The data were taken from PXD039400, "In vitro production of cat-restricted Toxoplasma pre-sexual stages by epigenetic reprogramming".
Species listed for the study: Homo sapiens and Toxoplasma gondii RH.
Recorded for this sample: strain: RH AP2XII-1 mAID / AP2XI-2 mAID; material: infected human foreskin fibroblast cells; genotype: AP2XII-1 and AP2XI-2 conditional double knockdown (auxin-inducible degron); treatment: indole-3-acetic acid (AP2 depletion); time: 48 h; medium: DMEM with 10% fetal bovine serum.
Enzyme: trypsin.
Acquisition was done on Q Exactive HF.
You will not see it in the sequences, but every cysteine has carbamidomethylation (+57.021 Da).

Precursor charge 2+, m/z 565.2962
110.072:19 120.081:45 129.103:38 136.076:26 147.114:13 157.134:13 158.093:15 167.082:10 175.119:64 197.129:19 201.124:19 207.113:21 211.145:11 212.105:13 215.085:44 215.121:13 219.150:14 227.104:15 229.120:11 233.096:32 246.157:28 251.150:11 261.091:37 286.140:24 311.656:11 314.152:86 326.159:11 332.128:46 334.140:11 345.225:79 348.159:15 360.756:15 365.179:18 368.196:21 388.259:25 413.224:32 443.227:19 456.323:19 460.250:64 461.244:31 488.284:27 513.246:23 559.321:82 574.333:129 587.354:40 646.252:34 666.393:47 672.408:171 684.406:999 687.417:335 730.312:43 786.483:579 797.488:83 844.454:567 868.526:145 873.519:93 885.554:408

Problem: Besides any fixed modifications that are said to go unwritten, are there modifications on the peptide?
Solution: Modifications to report: none.

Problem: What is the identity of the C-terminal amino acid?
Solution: Arginine [R].

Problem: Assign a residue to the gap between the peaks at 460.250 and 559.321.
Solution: With a residue mass of 99.068, valine (V) matches the gap of 99.071.

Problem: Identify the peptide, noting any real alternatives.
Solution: {"GDIGDLVDLGR": "confident"}

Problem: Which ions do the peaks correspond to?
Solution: 158.09 (y1-17); 175.12 (y1); 286.14 (b3); 345.23 (y3); 443.23 (y4-17); 460.25 (y4); 559.32 (y5); 672.41 (y6); 844.45 (y8)
Further peaks fit a co-eluting peptide: EMAIPVLEAR, charge 2, m/z 564.81; its peaks: 246.16 (y2); 261.09 (b2); 332.13 (b3); 488.28 (y4); 587.35 (y5); 684.41 (y6); 797.49 (y7); 868.53 (y8)